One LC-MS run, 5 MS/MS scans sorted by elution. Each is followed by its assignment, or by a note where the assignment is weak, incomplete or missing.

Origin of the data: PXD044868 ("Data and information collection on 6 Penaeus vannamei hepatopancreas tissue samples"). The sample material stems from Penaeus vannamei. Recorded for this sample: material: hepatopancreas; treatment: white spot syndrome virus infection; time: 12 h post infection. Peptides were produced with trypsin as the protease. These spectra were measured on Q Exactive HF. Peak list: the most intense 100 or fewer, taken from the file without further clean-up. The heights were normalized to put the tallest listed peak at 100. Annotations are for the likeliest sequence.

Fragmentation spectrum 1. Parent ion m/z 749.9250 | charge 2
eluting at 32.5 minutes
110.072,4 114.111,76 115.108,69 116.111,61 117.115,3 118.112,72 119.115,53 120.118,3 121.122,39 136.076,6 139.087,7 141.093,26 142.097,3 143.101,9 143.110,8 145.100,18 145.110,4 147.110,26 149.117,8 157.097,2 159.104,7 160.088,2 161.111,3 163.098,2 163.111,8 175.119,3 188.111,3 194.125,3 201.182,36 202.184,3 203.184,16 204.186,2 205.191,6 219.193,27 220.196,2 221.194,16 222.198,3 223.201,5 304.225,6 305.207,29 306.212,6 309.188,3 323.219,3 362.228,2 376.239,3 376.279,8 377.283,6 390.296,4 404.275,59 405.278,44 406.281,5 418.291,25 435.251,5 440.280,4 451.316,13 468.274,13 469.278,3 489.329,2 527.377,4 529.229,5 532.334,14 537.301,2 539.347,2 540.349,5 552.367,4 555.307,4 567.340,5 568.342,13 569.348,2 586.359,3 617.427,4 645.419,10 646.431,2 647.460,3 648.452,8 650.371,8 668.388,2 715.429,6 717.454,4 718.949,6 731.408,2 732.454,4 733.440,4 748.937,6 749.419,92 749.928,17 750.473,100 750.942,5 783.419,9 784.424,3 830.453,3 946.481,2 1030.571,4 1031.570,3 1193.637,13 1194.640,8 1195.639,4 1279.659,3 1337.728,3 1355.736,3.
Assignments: [(451.316, "y1"), (552.367, "y2"), (715.429, "y3"), (830.453, "y4"), (1030.571, "y6"), (468.274, "b1"), (555.307, "b2"), (668.388, "b3"), (783.419, "b4"), (946.481, "b5"), (537.301, "b2-H2O"), (440.280, "a1"), (749.419, "precursor^2"), (136.076, "Imm-Y"), (114.111, "tag reporter"), (115.108, "tag reporter"), (116.111, "tag reporter"), (117.115, "tag reporter"), (118.112, "tag reporter"), (119.115, "tag reporter"), (120.118, "tag reporter"), (121.122, "tag reporter"), (469.278, "b1+i"), (784.424, "b4+i"), (1031.570, "y6+i")]
Peptide call: [iTRAQ8plex]-YSLDYTK[iTRAQ8plex] at M+1, probability 0.75

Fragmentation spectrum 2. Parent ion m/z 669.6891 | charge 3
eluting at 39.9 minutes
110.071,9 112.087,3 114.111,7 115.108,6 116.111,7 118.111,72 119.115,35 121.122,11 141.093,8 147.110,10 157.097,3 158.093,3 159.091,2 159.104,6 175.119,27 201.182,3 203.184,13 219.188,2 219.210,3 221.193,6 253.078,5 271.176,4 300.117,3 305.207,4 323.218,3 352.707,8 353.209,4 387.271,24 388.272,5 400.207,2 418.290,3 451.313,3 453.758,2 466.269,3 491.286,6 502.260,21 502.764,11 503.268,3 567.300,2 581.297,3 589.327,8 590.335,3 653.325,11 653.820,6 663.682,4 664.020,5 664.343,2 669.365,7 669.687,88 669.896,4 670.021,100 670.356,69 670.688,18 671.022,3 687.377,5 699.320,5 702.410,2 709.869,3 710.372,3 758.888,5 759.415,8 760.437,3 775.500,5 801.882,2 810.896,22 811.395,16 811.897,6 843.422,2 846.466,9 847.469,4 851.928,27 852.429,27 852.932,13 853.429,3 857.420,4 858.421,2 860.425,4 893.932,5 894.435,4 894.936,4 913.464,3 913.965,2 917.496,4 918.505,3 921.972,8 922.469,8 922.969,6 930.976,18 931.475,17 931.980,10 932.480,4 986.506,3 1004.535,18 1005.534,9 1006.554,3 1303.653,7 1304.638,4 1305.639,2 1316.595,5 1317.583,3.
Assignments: [(175.119, "y1"), (387.271, "y3"), (589.327, "y5"), (702.410, "y6"), (846.466, "y8"), (917.496, "y9"), (1004.535, "y10"), (1303.653, "y13"), (758.888, "y15^2"), (491.286, "b1"), (352.707, "b3^2"), (502.260, "b6^2"), (581.297, "b8^2"), (653.325, "b10^2"), (709.869, "b11^2"), (810.896, "b13^2"), (860.425, "b14^2"), (158.093, "y1-NH3"), (271.176, "y2-NH3"), (687.377, "b3-NH3"), (986.506, "b6-NH3"), (801.882, "b13-H2O^2"), (851.928, "b14-NH3^2"), (663.682, "precursor-H2O^3"), (669.687, "precursor^3"), (300.117, "int PSD"), (112.087, "Imm-R-NH3"), (159.091, "Imm-W"), (114.111, "tag reporter"), (115.108, "tag reporter"), (116.111, "tag reporter"), (118.111, "tag reporter"), (119.115, "tag reporter"), (121.122, "tag reporter"), (353.209, "b3^2+i"), (388.272, "y3+i"), (502.764, "b6^2+i"), (503.268, "b6^2+2i"), (590.335, "y5+i"), (664.020, "precursor-H2O^3+i"), (670.021, "precursor^3+i"), (670.356, "precursor^3+2i"), (670.688, "precursor^3+3i"), (710.372, "b11^2+i"), (811.395, "b13^2+i"), (811.897, "b13^2+2i"), (847.469, "y8+i"), (852.429, "b14-NH3^2+i"), (852.932, "b14-NH3^2+2i"), (853.429, "b14-NH3^2+3i"), (918.505, "y9+i"), (1005.534, "y10+i")]
Peptide call: [iTRAQ8plex]-WGRPSDSASGISDVLR, probability 0.99

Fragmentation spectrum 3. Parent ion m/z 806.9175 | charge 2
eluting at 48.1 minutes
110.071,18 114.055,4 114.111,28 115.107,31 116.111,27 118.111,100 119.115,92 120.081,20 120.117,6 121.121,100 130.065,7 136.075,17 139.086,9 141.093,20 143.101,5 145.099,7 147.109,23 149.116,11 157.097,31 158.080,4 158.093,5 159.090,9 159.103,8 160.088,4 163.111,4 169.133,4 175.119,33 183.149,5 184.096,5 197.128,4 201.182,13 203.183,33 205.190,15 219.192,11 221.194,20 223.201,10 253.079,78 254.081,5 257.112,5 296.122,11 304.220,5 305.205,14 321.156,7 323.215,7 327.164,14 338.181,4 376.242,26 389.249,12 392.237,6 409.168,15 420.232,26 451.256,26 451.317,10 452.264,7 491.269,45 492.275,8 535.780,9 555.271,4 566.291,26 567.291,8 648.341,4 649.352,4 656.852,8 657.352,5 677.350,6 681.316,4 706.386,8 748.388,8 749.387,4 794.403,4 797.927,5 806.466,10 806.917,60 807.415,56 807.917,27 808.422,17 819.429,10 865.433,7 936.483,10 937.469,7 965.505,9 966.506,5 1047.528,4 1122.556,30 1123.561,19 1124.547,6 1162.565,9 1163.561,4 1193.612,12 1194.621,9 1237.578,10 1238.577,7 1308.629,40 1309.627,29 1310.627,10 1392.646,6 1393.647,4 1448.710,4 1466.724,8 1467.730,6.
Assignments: [(175.119, "y1"), (338.181, "y2"), (566.291, "y4"), (681.316, "y5"), (794.403, "y6"), (865.433, "y7"), (936.483, "y8"), (1122.556, "y9"), (1237.578, "y10"), (376.242, "b1"), (491.269, "b2"), (677.350, "b3"), (748.388, "b4"), (819.429, "b5"), (1047.528, "b7"), (1162.565, "b8"), (158.093, "y1-NH3"), (321.156, "y2-NH3"), (649.352, "a3"), (806.917, "precursor^2"), (136.075, "Imm-Y"), (159.090, "Imm-W"), (114.111, "tag reporter"), (115.107, "tag reporter"), (116.111, "tag reporter"), (118.111, "tag reporter"), (119.115, "tag reporter"), (120.117, "tag reporter"), (121.121, "tag reporter"), (492.275, "b2+i"), (567.291, "y4+i"), (749.387, "b4+i"), (807.415, "precursor^2+i"), (807.917, "precursor^2+2i"), (808.422, "precursor^2+3i"), (1123.561, "y9+i"), (1163.561, "b8+i"), (1238.577, "y10+i")]
Peptide call: [iTRAQ8plex]-ADWAAIDDIYR, probability 0.99

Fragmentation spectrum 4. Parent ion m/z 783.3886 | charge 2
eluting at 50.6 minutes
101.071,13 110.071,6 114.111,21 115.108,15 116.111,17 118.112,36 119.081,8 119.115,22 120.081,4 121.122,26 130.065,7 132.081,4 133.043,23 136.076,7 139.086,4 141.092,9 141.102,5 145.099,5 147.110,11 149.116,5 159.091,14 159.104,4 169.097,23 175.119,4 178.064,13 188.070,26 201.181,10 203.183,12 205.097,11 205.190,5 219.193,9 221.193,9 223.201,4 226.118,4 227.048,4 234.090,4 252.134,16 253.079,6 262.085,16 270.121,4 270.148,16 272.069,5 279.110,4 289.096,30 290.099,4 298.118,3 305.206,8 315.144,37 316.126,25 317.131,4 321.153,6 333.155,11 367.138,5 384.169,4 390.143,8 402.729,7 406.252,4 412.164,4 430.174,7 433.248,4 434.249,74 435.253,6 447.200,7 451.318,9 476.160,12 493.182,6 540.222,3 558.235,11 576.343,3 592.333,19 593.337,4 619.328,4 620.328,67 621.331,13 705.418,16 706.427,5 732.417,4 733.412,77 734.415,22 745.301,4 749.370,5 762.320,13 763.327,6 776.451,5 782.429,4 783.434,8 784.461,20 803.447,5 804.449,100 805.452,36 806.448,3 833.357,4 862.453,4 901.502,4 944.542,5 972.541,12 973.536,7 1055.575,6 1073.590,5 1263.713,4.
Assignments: [(205.097, "y1"), (333.155, "y2"), (493.182, "y3"), (762.320, "y6"), (833.357, "y7"), (434.249, "b1"), (620.328, "b2"), (733.412, "b3"), (804.449, "b4"), (901.502, "b5"), (972.541, "b6"), (1073.590, "b7"), (315.144, "y2-H2O"), (316.126, "y2-NH3"), (476.160, "y3-NH3"), (745.301, "y6-NH3"), (1055.575, "b7-H2O"), (406.252, "a1"), (592.333, "a2"), (705.418, "a3"), (776.451, "a4"), (944.542, "a6"), (141.102, "int AP-CO"), (169.097, "int AP"), (234.090, "int TC[Carbamidomethyl]-CO"), (262.085, "int TC[Carbamidomethyl]"), (289.096, "int C[Carbamidomethyl]Q"), (390.143, "int TC[Carbamidomethyl]Q"), (430.174, "int PATC[Carbamidomethyl]"), (558.235, "int PATC[Carbamidomethyl]Q"), (101.071, "Imm-Q"), (133.043, "Imm-C(cam)"), (159.091, "Imm-W"), (114.111, "tag reporter"), (115.108, "tag reporter"), (116.111, "tag reporter"), (118.112, "tag reporter"), (119.115, "tag reporter"), (121.122, "tag reporter"), (290.099, "int C[Carbamidomethyl]Q+i"), (317.131, "y2-NH3+i"), (435.253, "b1+i"), (593.337, "a2+i"), (621.331, "b2+i"), (706.427, "a3+i"), (734.415, "b3+i"), (763.327, "y6+i"), (805.452, "b4+i"), (806.448, "b4+2i"), (973.536, "b6+i")]
Peptide call: [iTRAQ8plex]-EWIAPATC[Carbamidomethyl]QW, probability 0.99

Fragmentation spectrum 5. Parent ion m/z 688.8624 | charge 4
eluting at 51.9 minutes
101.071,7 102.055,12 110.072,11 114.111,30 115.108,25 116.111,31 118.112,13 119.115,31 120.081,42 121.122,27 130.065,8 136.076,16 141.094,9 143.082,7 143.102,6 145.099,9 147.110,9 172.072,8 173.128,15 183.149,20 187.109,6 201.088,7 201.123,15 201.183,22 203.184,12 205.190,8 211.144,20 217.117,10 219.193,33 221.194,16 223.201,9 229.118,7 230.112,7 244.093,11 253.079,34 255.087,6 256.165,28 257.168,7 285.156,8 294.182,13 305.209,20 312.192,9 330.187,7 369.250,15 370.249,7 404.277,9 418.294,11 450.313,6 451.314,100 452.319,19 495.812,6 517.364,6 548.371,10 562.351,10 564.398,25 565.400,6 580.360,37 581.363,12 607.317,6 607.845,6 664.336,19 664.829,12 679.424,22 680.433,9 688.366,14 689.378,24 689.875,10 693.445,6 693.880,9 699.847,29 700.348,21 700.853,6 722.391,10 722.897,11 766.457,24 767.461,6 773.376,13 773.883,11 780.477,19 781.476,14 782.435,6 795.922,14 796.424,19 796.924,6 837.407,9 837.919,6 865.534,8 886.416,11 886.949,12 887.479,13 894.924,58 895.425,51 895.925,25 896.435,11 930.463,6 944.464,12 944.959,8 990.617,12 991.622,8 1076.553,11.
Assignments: [(451.314, "y1"), (564.398, "y2"), (679.424, "y3"), (766.457, "y4"), (865.534, "y5"), (1076.553, "b7"), (607.317, "b8^2"), (664.336, "b9^2"), (699.847, "b10^2"), (773.376, "b11^2"), (837.407, "b12^2"), (894.924, "b13^2"), (944.464, "b14^2"), (886.416, "b13-NH3^2"), (101.071, "Imm-Q"), (102.055, "Imm-E"), (110.072, "Imm-H"), (114.111, "tag reporter"), (115.108, "tag reporter"), (116.111, "tag reporter"), (118.112, "tag reporter"), (119.115, "tag reporter"), (121.122, "tag reporter"), (452.319, "y1+i"), (565.400, "y2+i"), (680.433, "y3+i"), (700.348, "b10^2+i"), (700.853, "b10^2+2i"), (767.461, "y4+i"), (773.883, "b11^2+i"), (895.425, "b13^2+i"), (895.925, "b13^2+2i"), (896.435, "b13^2+3i"), (944.959, "b14^2+i")]
Peptide call: [iTRAQ8plex]-TQENDALHNAFQDVVSDIK[iTRAQ8plex], probability 0.99